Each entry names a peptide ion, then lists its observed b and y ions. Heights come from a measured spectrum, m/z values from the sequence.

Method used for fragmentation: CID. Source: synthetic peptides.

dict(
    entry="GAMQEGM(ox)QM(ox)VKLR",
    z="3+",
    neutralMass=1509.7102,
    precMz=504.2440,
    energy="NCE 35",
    mz_array=np.array([626.313,562.284,497.762,691.833,260.106,517.208,395.734,469.252,388.165,721.264,790.460,331.705,258.187,416.298,288.203,175.119,574.229,662.402,515.366,668.807,849.323,727.352,208.653,1095.427,994.517,996.358]),
    intensity_array=np.array([1.00,0.58,0.57,0.47,0.17,0.10,0.07,0.07,0.07,0.03,0.02,0.02,0.02,0.01,0.01,0.01,0.01,0.01,0.01,0.01,0.01,0.01,0.01,0.01,0.01,0.01]),
    ion=["y10(2+)","y9(2+)","y8(2+)","y11(2+)","b3","b5","y6(2+)","y7(2+)","b4","b7","y6","y5(2+)","y4(2+)","y3","y2","y1","b6","y5","y4","b12(2+)","b8","y12(2+)","y3(2+)","b10","y8","b9"]
)

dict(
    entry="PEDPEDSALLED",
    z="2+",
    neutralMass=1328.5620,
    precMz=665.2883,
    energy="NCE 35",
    mz_array=np.array([954.405,1067.489,841.321,489.255,647.325,683.252,376.171,770.284,263.087,560.293,568.225,342.130,988.447,762.352,227.103,1196.532,439.182,891.394,1103.474,1232.516]),
    intensity_array=np.array([1.00,0.92,0.70,0.48,0.42,0.36,0.35,0.28,0.25,0.23,0.18,0.13,0.09,0.08,0.07,0.03,0.01,0.01,0.01,0.01]),
    ion=["b9","b10","b8","y4","y6","b6","y3","b7","y2","y5","b5","b3","y9","y7","b2","b11","b4","y8","y10","y11"]
)

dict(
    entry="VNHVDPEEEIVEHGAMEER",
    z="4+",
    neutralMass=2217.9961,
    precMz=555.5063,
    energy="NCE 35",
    mz_array=np.array([529.240,714.825,650.304,585.782,525.230,396.188,565.273,460.709,479.706,581.772,791.368,792.868,476.886,828.387,829.362,415.185,779.346,692.303,564.245,1049.453,920.411,433.204,304.162,631.307,390.857,707.316,331.666,590.593,283.140,353.163,662.326,450.246,509.907,351.178,893.907,528.914,958.405,958.428,175.119,1162.537,346.655,519.900,318.145,623.616,764.357,635.282,217.106,1057.473,1299.600,277.126]),
    intensity_array=np.array([1.00,0.99,0.88,0.84,0.51,0.42,0.40,0.32,0.26,0.21,0.17,0.13,0.13,0.11,0.08,0.08,0.08,0.08,0.07,0.07,0.07,0.07,0.07,0.06,0.06,0.04,0.04,0.04,0.04,0.04,0.03,0.03,0.03,0.02,0.01,0.01,0.01,0.01,0.01,0.01,0.01,0.01,0.01,0.01,0.01,0.01,0.01,0.01,0.01,0.01]),
    ion=["y9(2+)","y12(2+)","y11(2+)","y10(2+)","b9(2+)","b7(2+)","b5","b8(2+)","y8(2+)","b10(2+)","b7","b14(2+)","y12(3+)","b15(2+)","y7","y7(2+)","y13(2+)","y6","y4","b9","b8","y3","y2","b11(2+)","y10(3+)","y18(3+)","b6(2+)","y15(3+)","b5(2+)","y9(3+)","b6","b4","b13(3+)","b3","b16(2+)","b14(3+)","y8","b17(2+)","y1","b10","y6(2+)","y13(3+)","y5(2+)","y16(3+)","b13(2+)","y5","y3(2+)","y9","y11","y7(3+)"]
)

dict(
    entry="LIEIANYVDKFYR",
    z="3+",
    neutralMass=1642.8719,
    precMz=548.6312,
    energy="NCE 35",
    mz_array=np.array([644.838,227.175,588.296,765.901,356.218,469.302,613.346,495.756,338.182,485.251,540.339,364.690,728.373,827.441,243.129,307.176,414.224,552.777,654.382,1031.541,653.856,916.514,175.119,817.445,1159.636,1175.584,990.504,735.387,1104.547]),
    intensity_array=np.array([1.00,0.84,0.70,0.59,0.30,0.13,0.09,0.05,0.03,0.03,0.03,0.03,0.03,0.02,0.02,0.02,0.01,0.01,0.01,0.01,0.01,0.01,0.01,0.01,0.01,0.01,0.01,0.01,0.01]),
    ion=["y10(2+)","b2","y9(2+)","y12(2+)","b3","b4","y4","y7(2+)","y2","y3","b5","y5(2+)","y5","y6","y3(2+)","y4(2+)","y6(2+)","y8(2+)","b6","b9","b11(2+)","b8","y1","b7","b10","y9","y7","b12(2+)","y8"]
)

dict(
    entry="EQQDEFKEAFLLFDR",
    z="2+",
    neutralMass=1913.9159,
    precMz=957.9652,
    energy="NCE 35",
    mz_array=np.array([1010.531,881.488,1138.625,1285.694,810.451,550.298,663.382,829.415,437.214,1414.737,893.444,1740.812,1478.716,1529.763,707.872,1034.443,777.305,1365.632,1105.480,630.237,1657.822,905.400,1252.548,870.909,643.351,1625.785,501.194,813.396,290.146,441.248,739.862,386.167,553.243,683.320,453.204,1785.881,258.108]),
    intensity_array=np.array([1.00,0.75,0.66,0.64,0.51,0.43,0.39,0.32,0.32,0.30,0.25,0.17,0.17,0.16,0.15,0.12,0.11,0.09,0.09,0.07,0.07,0.07,0.07,0.05,0.04,0.03,0.03,0.02,0.02,0.02,0.01,0.01,0.01,0.01,0.01,0.01,0.01]),
    ion=["y8","y7","y9","y10","y6","y4","y5","y13(2+)","y3","y11","y14(2+)","b14","b12","y12","y11(2+)","b8","b6","b11","b9","b5","y13","b7","b10","b14(2+)","y10(2+)","b13","b4","b13(2+)","y2","y7(2+)","b12(2+)","b3","b9(2+)","b11(2+)","b7(2+)","y14","b2"]
)

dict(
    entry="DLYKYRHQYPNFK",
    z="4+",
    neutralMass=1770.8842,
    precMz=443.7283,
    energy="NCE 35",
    mz_array=np.array([505.277,552.783,552.960,423.212,408.224,634.315,488.754,253.142,626.815,368.858,520.277,229.118,542.600,460.911,739.862,398.703,493.577,294.181,418.212,545.283,147.113,668.340,392.182,334.674,420.224,690.862,467.233,326.171,342.174,363.858,796.399,455.563,683.340,772.394,839.441,976.500,933.458,1252.622]),
    intensity_array=np.array([1.00,0.48,0.48,0.46,0.37,0.28,0.24,0.20,0.14,0.14,0.11,0.09,0.09,0.08,0.07,0.06,0.06,0.05,0.05,0.04,0.04,0.03,0.03,0.03,0.03,0.03,0.02,0.02,0.01,0.01,0.01,0.01,0.01,0.01,0.01,0.01,0.01,0.01]),
    ion=["y4","b8(2+)","y12(3+)","b9(3+)","y3","b9(2+)","b7(2+)","y4(2+)","y9(2+)","b8(3+)","b4","b2","b12(3+)","y10(3+)","b11(2+)","y6(2+)","b11(3+)","y2","y9(3+)","y8(2+)","y1","y5","b3","y5(2+)","b6(2+)","y10(2+)","y7(2+)","b7(3+)","b5(2+)","y8(3+)","y6","b10(3+)","b5","y11(2+)","b6","b7","y7","y9"]
)

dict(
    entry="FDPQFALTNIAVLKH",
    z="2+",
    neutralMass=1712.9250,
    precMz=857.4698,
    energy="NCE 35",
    mz_array=np.array([726.422,794.488,1079.657,895.536,819.404,1226.726,1008.620,496.324,635.282,567.361,1430.768,397.256,783.936,706.320,1317.684,1147.578,920.451,680.445,1218.615,284.172,1558.863,540.332,677.896,488.214,1034.494,1451.837,448.272,1354.784,263.103,504.814,360.155]),
    intensity_array=np.array([1.00,0.18,0.08,0.08,0.08,0.06,0.06,0.06,0.05,0.05,0.04,0.04,0.04,0.04,0.03,0.03,0.02,0.02,0.02,0.02,0.02,0.02,0.01,0.01,0.01,0.01,0.01,0.01,0.01,0.01,0.01]),
    ion=["y13(2+)","y7","y10","y8","b7","y11","y9","y4","b5","y5","b13","y3","y14(2+)","b6","b12","b10","b8","y6","b11","y2","b14","y10(2+)","y12(2+)","b4","b9","y13","y8(2+)","y12","b2","y9(2+)","b3"]
)

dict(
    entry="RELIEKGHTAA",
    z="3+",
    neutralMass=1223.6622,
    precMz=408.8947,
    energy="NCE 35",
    mz_array=np.array([482.272,532.796,399.199,399.235,512.319,568.315,385.232,641.362,161.092,584.315,262.140,456.220,256.663,713.358,357.182,286.151,292.661,321.184,470.267,826.442,826.478,769.457]),
    intensity_array=np.array([1.00,0.66,0.38,0.38,0.28,0.26,0.21,0.11,0.08,0.06,0.06,0.05,0.05,0.04,0.04,0.04,0.04,0.04,0.02,0.01,0.01,0.01]),
    ion=["b8(2+)","b9(2+)","y4","b3","b4","b10(2+)","b6(2+)","b5","y2","y6","y3","y5","b4(2+)","y7","y7(2+)","b2","y6(2+)","b5(2+)","y9(2+)","y8","b7","b6"]
)

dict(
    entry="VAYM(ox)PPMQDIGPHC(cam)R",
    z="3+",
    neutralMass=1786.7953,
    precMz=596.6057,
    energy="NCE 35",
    mz_array=np.array([654.303,809.352,578.264,481.212,727.820,370.187,569.261,334.176,844.871,626.283,1049.443,285.134,313.645,335.150,739.367,605.776,934.416,472.209,807.349,982.452,557.250,675.317,171.113,854.394,427.701,175.119,806.358,1162.527,1307.598,1113.493]),
    intensity_array=np.array([1.00,0.18,0.17,0.16,0.10,0.09,0.06,0.05,0.03,0.03,0.02,0.02,0.02,0.01,0.01,0.01,0.01,0.01,0.01,0.01,0.01,0.01,0.01,0.01,0.01,0.01,0.01,0.01,0.01,0.01]),
    ion=["y11(2+)","y13(2+)","b5","b4","y12(2+)","y6(2+)","y4","b3","y14(2+)","y5","b9","y4(2+)","y5(2+)","y2","y6","y10(2+)","b8","y3","b14(2+)","y8","y9(2+)","b6","b2","y7","y7(2+)","y1","b7","b10","y11","y9"]
)

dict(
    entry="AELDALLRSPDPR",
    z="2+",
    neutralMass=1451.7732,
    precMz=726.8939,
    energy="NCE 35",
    mz_array=np.array([1181.616,272.172,512.799,570.312,626.854,840.469,533.798,691.375,571.283,882.504,613.319,639.838,969.536,1066.589,484.251,1278.669,429.198,591.312,387.199,500.235,485.272,1024.590,953.553,1252.701,314.171,477.280,364.196,1139.617,727.385,1381.743,726.403,441.756]),
    intensity_array=np.array([1.00,0.58,0.08,0.04,0.04,0.04,0.03,0.03,0.02,0.02,0.02,0.01,0.01,0.01,0.01,0.01,0.01,0.01,0.01,0.01,0.01,0.01,0.01,0.01,0.01,0.01,0.01,0.01,0.01,0.01,0.01,0.01]),
    ion=["b11","y2","y9(2+)","y10(2+)","y11(2+)","y7","b10(2+)","y12(2+)","y5","b8","b6","b12(2+)","b9","b10","y4","b12","b4","b11(2+)","y3","b5","b9(2+)","y9","y8","y11","b3","y8(2+)","y6(2+)","y10","y6","y12","b7","b8(2+)"]
)

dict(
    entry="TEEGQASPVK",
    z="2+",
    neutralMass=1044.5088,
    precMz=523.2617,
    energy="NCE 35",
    mz_array=np.array([815.426,686.383,343.234,231.098,501.303,430.266,703.289,360.140,616.257,899.411,629.362,545.220,408.217,417.162,472.738,315.184,246.181,800.342,944.468,251.155,147.113]),
    intensity_array=np.array([1.00,0.45,0.43,0.43,0.39,0.35,0.17,0.14,0.13,0.10,0.09,0.09,0.07,0.04,0.03,0.02,0.02,0.01,0.01,0.01,0.01]),
    ion=["y8","y7","y3","b2","y5","y4","b7","b3","b6","b9","y6","b5","y8(2+)","b4","y9(2+)","y6(2+)","y2","b8","y9","y5(2+)","y1"]
)

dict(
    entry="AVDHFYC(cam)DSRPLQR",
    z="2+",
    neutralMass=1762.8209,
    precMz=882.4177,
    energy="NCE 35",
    mz_array=np.array([739.852,756.448,1008.388,731.333,513.314,1251.521,570.267,1589.717,733.330,797.365,795.362,423.199,597.788,893.361,671.322,871.474,1095.420,1194.568,1341.637,846.899,1031.505,1461.658,669.415,286.140,303.178,626.264,516.256,416.262,674.791,1348.574,548.214,447.184,1478.696,504.698,436.241,1593.723]),
    intensity_array=np.array([1.00,0.28,0.22,0.08,0.07,0.04,0.04,0.03,0.03,0.03,0.01,0.01,0.01,0.01,0.01,0.01,0.01,0.01,0.01,0.01,0.01,0.01,0.01,0.01,0.01,0.01,0.01,0.01,0.01,0.01,0.01,0.01,0.01,0.01,0.01,0.01]),
    ion=["y11(2+)","y6","b8","b12(2+)","y4","b10","b5","b13","b6","y12(2+)","b13(2+)","b4","y9(2+)","b7","y10(2+)","y7","b9","y9","y10","y13(2+)","y8","b12","y5","b3","y2","b10(2+)","y8(2+)","y3","b11(2+)","b11","b9(2+)","b7(2+)","y11","b8(2+)","y7(2+)","y12"]
)

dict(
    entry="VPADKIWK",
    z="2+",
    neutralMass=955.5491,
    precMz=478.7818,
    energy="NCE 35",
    mz_array=np.array([429.248,760.435,857.488,810.451,380.721,574.371,689.398,197.128,383.193,624.372,333.192,446.276,511.287,147.113,268.166,405.729,345.203,256.147]),
    intensity_array=np.array([1.00,0.15,0.08,0.04,0.04,0.03,0.03,0.03,0.02,0.02,0.02,0.01,0.01,0.01,0.01,0.01,0.01,0.01]),
    ion=["y7(2+)","y6","y7","b7","y6(2+)","y4","y5","b2","b4","b6","y2","y3","b5","y1","b3","b7(2+)","y5(2+)","b5(2+)"]
)

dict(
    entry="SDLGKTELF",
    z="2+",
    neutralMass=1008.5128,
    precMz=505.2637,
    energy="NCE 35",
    mz_array=np.array([844.441,694.377,807.461,404.234,166.086,203.066,316.150,422.724,731.357,279.170,637.356,373.172,461.748,602.314,366.182,509.261,922.488,347.692,301.661,319.181,501.267,251.137]),
    intensity_array=np.array([1.00,0.70,0.52,0.47,0.39,0.20,0.20,0.18,0.17,0.14,0.08,0.06,0.02,0.02,0.01,0.01,0.01,0.01,0.01,0.01,0.01,0.01]),
    ion=["b8","y6","y7","y7(2+)","y1","b2","b3","b8(2+)","b7","y2","y5","b4","y8(2+)","b6","b7(2+)","y4","y8","y6(2+)","b6(2+)","y5(2+)","b5","b5(2+)"]
)